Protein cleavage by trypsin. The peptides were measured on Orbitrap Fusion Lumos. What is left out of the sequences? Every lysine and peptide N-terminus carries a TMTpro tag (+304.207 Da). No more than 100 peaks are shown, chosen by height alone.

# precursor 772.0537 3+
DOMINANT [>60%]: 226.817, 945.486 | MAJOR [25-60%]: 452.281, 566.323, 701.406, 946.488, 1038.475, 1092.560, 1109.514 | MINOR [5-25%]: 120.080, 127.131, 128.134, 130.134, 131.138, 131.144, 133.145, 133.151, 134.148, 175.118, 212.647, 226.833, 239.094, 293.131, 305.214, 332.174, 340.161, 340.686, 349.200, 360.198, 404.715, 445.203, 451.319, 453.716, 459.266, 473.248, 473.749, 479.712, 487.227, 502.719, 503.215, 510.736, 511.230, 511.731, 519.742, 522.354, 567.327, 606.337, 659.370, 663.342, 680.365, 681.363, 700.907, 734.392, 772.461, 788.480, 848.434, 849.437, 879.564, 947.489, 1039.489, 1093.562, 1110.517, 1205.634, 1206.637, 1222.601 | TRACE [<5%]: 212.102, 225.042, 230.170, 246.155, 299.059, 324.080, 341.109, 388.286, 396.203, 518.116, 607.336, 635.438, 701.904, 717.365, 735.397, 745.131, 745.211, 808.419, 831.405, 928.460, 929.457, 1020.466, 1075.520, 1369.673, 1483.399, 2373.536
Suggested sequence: FNNQDDALFPNQFVNAR 99%
Modifications: only the fixed ones
Chemical formula: C97[13C]7H153N27[15N]2O31
Intensity explained: 65%
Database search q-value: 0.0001
Residues whose order the peaks leave open: none
Interpreted peaks: 120.080 imm. F, 127.131 reporter, 128.134 reporter, 130.134 reporter, 131.138 reporter, 131.144 reporter, 133.145 reporter, 133.151 reporter, 134.148 reporter, 175.118 y1, 212.102 int PN, 246.155 y2, 305.214 intact tag, 340.161 int PNQ, 360.198 y3, 452.281 b1, 459.266 y4, 473.248 y8(2+), 473.749 y8(2+) M+1, 487.227 int FPNQ, 566.323 b2, 567.327 b2 M+1, 606.337 y5, 607.336 y5 M+1, 663.342 b3-NH3, 680.365 b3, 681.363 b3 M+1, 717.365 y6-NH3, 734.392 y6, 735.397 y6 M+1, 808.419 b4, 831.405 y7-NH3, 848.434 y7, 849.437 y7 M+1, 928.460 y8-NH3, 929.457 y8-NH3 M+1, 945.486 y8, 946.488 y8 M+1, 947.489 y8 M+2, 1020.466 b6-H2O, 1038.475 b6, 1075.520 y9-NH3, 1092.560 y9, 1093.562 y9 M+1, 1109.514 b7, 1110.517 b7 M+1, 1205.634 y10, 1206.637 y10 M+1, 1222.601 b8, 1369.673 b9